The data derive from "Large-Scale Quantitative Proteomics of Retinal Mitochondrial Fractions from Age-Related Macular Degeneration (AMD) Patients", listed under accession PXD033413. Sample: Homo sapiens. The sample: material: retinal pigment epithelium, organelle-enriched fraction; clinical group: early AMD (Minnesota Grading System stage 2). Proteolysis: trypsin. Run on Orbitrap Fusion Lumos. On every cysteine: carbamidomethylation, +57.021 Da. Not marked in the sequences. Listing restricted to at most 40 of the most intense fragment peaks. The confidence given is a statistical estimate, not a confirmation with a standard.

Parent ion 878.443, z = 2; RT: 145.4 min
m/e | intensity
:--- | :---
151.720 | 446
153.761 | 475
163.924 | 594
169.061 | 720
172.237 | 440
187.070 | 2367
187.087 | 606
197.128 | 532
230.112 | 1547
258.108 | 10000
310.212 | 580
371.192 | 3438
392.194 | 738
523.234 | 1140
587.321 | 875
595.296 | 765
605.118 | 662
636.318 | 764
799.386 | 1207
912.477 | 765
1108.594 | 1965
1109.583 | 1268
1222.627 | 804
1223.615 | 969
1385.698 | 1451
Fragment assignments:
y(3) 392.194
y(4) 523.234
y(5) 636.318
y(6) 799.386
y(7) 912.477
y(9) 1108.594
y(10) 1222.627
y(11) 1385.698
b(2) 187.070
b(3) 258.108
b(4) 371.192
b(2)-H2O 169.061
a(3) 230.112
int PV 197.128
int PVI 310.212
Peptide matches:
#1 [Formyl]-SAAIYNPVIYIMMNK 70%
#2 S[Formyl]AAIYNPVIYIMMNK 15%
From protein: Rhodopsin (RHO, P08100)
Species: Homo sapiens
Measured neutral mass: 1754.871 Da